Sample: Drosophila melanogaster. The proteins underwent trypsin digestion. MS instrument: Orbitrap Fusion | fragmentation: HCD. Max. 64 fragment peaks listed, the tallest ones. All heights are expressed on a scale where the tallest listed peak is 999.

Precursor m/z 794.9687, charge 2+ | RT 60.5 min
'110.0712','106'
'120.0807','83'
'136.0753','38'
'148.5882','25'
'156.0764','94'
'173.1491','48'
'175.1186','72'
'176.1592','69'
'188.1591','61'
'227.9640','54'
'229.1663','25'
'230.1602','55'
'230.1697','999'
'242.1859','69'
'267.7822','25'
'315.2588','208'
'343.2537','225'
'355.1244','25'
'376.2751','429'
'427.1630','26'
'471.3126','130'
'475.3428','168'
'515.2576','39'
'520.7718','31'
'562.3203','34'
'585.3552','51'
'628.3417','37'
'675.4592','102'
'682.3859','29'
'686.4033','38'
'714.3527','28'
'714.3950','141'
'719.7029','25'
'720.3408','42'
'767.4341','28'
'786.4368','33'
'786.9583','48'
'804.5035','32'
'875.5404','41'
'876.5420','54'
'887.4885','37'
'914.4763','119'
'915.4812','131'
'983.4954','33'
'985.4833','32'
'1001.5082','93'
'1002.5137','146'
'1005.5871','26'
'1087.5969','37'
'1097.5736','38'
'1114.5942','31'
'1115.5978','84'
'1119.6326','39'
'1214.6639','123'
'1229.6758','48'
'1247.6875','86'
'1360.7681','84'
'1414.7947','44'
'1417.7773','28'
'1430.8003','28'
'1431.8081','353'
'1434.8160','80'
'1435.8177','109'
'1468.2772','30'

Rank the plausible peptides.
(tmt)-IQNEAESIVK(tmt)
Confidence in the match: secure

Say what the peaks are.
230.1697: tag ion
376.2751: y1
343.2537: b1
315.2588: a1
475.3428: y2
714.3950: b4
915.4812: b6 isotope
471.3126: b2
914.4763: b6
675.4592: y4
1001.5082: b7
585.3552: b3
875.5404: y6
686.4033: a4
1097.5736: b8-NH3
983.4954: b7-H2O
804.5035: y5
1114.5942: b8

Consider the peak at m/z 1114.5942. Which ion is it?
Peak m/z 1114.5942 -> b8: the first 8 residues (IQNEAESI), charge 1+.

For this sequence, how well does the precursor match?
Calc. m/z 794.9692, error -0.6 ppm.

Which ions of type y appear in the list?
y1, y2, y4, y5 and y6.